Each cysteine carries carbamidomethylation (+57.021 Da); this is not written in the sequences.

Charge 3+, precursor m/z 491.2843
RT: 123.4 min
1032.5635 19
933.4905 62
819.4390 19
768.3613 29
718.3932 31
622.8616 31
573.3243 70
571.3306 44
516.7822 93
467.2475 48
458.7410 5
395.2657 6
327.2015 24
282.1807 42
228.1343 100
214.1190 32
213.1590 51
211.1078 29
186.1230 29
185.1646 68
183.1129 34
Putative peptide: LNVLVNTFGKNPR (prob. 0.99)
Modifications: none
Formula: C66H110N20O18
Theoretical neutral mass: 1470.8307 Da
Error: +0.3 ppm
Backbone bonds with an ion: 7 of 12
From protein: 2-oxoglutarate dehydrogenase E1 component (sucA, Q88FA9)
Position in protein: 270-282
Organism: Pseudomonas putida
Precursor neutral mass: 1470.831 Da
Residues whose order the peaks leave open: L1-N2, G9-R13
Peak assignments:
1032.5635 19 = y9
933.4905 62 = y8
819.4390 19 = y7
768.3613 29 = unknown
718.3932 31 = y6
622.8616 31 = y11 2+
573.3243 70 = y10 2+
571.3306 44 = y5
516.7822 93 = y9 2+
467.2475 48 = y8 2+
458.7410 5 = unknown
395.2657 6 = unknown
327.2015 24 = b3
282.1807 42 = unknown
228.1343 100 = b2
214.1190 32 = internal-NV
213.1590 51 = internal-VL
211.1078 29 = b2-NH3
186.1230 29 = internal-GK
185.1646 68 = internal-VL-CO
183.1129 34 = unknown

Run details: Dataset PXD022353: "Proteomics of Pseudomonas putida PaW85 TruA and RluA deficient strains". Sample organism: Pseudomonas putida KT2440. Sample conditions: strain: PaW85 (KT2440 isogenic); material: whole cells; genotype: rluA deletion; medium: M9 glucose + casamino acids; time: mid-log phase. Peptides were produced with trypsin as the protease. Data acquired on LTQ Orbitrap XL.